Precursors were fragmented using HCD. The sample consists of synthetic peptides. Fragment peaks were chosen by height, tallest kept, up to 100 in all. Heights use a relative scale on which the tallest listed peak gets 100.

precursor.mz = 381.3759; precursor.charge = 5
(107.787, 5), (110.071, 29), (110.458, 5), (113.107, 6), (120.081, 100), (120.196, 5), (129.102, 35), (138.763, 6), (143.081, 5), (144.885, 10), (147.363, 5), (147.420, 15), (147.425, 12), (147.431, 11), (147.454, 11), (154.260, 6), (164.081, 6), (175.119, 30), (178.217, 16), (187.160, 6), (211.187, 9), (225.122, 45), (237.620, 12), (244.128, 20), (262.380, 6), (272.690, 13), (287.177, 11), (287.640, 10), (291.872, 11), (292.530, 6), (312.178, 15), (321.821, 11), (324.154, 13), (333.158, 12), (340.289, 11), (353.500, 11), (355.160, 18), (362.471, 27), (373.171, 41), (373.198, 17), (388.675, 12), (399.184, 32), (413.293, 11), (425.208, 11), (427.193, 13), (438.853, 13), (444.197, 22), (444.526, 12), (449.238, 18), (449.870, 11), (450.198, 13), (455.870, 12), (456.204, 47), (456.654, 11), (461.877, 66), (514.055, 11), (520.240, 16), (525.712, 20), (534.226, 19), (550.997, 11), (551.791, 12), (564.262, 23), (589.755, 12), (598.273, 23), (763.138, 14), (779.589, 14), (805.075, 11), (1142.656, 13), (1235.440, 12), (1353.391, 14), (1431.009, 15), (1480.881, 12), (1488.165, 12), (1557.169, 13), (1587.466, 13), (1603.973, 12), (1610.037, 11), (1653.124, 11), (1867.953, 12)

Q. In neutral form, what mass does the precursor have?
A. Neutral mass = 5 × (m/z − 1.00728) = 1901.843 Da.

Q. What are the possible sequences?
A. KDEFSTKC(+57.02)NQTDHHR
Certainty: confident, 99%

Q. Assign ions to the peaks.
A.
| m/z | ion |
|---|---|
| 175.119 | y1 +R |
| 312.178 | y2 +H |
| 449.238 | y3 +H |
| 225.122 | y3(2+) |
| 564.262 | y4 +D |
| 333.158 | y5(2+) +T |
| 534.226 | y8(2+) +C(+57.02)NQ |
| 598.273 | y9(2+) +K |
| 399.184 | y9(3+) |
| 461.877 | y11(3+) +ST |
| 244.128 | b2 +KD |
| 373.171 | b3 +E |
| 520.240 | b4 +F |
| 324.154 | y5-H2O(2+) |
| 388.675 | y6-NH3(2+) |
| 525.712 | y8-NH3(2+) |
| 589.755 | y9-NH3(2+) |
| 355.160 | b3-H2O |
| 110.071 | Imm-H |
| 120.081 | Imm-F |

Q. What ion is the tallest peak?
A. The ion observed at m/z 120.081 is Imm-F. It represents the immonium ion of phenylalanine.

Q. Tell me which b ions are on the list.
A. b2, b3 and b4.

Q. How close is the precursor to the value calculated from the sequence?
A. By calculation the m/z is 381.3760, which means an error of -0.4 ppm.

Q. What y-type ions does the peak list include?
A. y1, y2, y3, y4, y5, y8, y9 and y11.